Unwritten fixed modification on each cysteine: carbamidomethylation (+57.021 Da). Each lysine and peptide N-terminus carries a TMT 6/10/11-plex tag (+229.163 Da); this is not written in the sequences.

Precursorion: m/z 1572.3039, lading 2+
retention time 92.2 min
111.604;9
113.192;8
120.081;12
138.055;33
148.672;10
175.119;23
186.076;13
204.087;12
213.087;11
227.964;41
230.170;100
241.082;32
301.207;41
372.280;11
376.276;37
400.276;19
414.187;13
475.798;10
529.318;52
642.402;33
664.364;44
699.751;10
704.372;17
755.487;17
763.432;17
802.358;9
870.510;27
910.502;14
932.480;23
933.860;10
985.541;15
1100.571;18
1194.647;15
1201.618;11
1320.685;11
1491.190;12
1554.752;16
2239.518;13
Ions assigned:
F immonium: 120.081
tag ion: 230.170
b(1): 301.207
a(2): 372.280
y(1): 376.276
b(2): 400.276
b(3): 529.318
b(4): 642.402
y(3): 664.364
b(5): 755.487
y(4): 763.432
b(6): 870.510
y(5): 910.502
b(7): 985.541
b(8): 1100.571
y(8): 1194.647
b(9): 1201.618
Peptide call: AVEILDDDTFLGSETNGNLFVCQK
Conf.: very strong
Alternative assignments: none in contention
Mods: only the fixed ones | Error: +1.1 ppm | Explained intensity: 59% | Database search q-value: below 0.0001 | Residues the ladder does not order: F10-N16, G17-L19, C22-Q23

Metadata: In terms of species, the sample is from Drosophila melanogaster. Sample conditions: material: embryos; time: 18-24 h after egg laying; extract: anti-HA immunoprecipitation; mixed conditions: BRWD3-HA IP and Oregon-R control IP, 3 replicates each. Proteolytic enzyme: trypsin. Run on Orbitrap Fusion, fragmented with HCD.